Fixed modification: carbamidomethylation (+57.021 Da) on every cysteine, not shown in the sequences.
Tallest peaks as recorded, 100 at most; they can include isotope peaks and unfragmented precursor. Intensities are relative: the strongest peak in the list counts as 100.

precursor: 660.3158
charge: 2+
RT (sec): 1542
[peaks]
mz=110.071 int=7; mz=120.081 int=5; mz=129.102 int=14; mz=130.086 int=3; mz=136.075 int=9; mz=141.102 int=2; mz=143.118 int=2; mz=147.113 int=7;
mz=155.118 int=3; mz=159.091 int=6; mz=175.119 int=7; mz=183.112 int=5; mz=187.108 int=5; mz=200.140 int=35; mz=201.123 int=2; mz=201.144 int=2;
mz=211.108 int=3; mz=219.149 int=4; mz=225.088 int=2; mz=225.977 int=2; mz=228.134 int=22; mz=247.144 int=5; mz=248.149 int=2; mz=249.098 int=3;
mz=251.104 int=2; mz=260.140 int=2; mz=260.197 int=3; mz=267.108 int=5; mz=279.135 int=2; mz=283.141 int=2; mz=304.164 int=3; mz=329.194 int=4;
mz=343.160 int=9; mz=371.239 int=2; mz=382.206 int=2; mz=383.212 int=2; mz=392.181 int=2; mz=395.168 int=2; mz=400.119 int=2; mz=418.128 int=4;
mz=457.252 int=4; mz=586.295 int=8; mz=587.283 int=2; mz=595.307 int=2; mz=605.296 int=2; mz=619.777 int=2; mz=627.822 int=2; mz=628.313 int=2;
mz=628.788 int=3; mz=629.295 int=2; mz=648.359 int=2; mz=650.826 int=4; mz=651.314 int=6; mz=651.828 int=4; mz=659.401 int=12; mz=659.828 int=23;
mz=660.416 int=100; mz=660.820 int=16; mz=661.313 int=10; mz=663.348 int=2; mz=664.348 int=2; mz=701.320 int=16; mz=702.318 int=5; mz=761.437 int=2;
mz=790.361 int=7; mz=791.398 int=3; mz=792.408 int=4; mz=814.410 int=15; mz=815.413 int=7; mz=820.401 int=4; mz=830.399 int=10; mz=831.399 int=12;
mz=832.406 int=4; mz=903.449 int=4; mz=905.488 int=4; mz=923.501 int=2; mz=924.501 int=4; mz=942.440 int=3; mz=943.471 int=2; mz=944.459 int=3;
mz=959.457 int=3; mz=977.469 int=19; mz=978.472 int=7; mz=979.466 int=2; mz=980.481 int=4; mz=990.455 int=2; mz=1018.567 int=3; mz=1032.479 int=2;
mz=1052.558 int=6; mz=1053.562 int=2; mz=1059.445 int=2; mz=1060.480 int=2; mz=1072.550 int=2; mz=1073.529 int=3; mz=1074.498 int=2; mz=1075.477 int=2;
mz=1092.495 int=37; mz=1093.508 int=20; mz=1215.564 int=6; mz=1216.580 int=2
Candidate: NLDYLDEQGPR
Reliability: near certain, 99%
Competing matches: none close
Modified residues: none | Mass error: +1.3 ppm | Bond coverage: 8 of 10 | Protein: PH domain-containing protein (plekha6, A0A8D2ZFF5) | Position in protein: 599-609 | Species: Scophthalmus maximus | Neutral mass: 1318.617 Da
Annotated peaks: 1092.495 is y9, 200.140 is a2, 228.134 is b2, 1093.508 is y9 M+1, 977.469 is y8, 701.320 is y6, 814.410 is y7, 136.075 is immonium Y, 343.160 is b3, 586.295 is y5, 175.119 is y1, 978.472 is y8 M+1, 815.413 is y7 M+1, 651.314 is p-H2O++, 702.318 is y6 M+1, 457.252 is y4, 329.194 is y3, 211.108 is b2-NH3, 959.457 is y8-H2O, 201.144 is a2 M+1, 1075.477 is y9-NH3, 283.141 is QGP internal, 392.181 is LDY internal

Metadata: Sample origin: Scophthalmus maximus. Digestion was done with trypsin. Data were collected with HCD fragmentation on Q Exactive HF.